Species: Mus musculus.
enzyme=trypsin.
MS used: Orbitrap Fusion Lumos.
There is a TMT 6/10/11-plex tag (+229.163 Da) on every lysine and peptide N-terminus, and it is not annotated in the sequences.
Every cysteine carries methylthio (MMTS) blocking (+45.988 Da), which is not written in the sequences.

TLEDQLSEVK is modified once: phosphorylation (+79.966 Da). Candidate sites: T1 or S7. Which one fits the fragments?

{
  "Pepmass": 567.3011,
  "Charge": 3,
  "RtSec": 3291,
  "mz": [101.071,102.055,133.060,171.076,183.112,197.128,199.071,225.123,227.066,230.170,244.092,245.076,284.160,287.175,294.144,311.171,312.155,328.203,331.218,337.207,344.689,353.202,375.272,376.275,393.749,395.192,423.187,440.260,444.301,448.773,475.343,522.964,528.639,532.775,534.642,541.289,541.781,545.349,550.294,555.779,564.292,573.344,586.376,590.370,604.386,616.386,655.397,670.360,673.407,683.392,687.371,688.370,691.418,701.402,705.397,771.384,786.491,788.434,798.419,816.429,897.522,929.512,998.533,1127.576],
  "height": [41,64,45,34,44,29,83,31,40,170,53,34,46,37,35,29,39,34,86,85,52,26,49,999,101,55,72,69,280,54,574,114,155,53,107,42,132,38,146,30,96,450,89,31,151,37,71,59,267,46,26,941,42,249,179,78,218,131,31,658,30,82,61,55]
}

site: S7 | peptide: TLEDQLS[Phospho]EVK. Evidence: b3 at 573.344, b4 at 688.370 and b5 at 816.429. Fits S7. Does not fit T1.

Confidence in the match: 99%
Peak identities:
- immonium Q, 101.071
- immonium E, 102.055
- internal ED-18, 227.066
- cleaved tag, 230.170
- internal DQ, 244.092
- internal ED, 245.076
- b1, 331.218
- y4-98^2+, 337.207
- y1, 376.275
- y5-98^2+, 393.749
- b2, 444.301
- y2, 475.343
- parent-98^3+, 534.642
- a3, 545.349
- b3, 573.344
- y3-18, 586.376
- y3, 604.386
- b4-18, 670.360
- y4-98, 673.407
- b4, 688.370
- y4, 771.384
- y5-98, 786.491
- a5, 788.434
- b5-18, 798.419
- b5, 816.429
- b6, 929.512
- b7-98, 998.533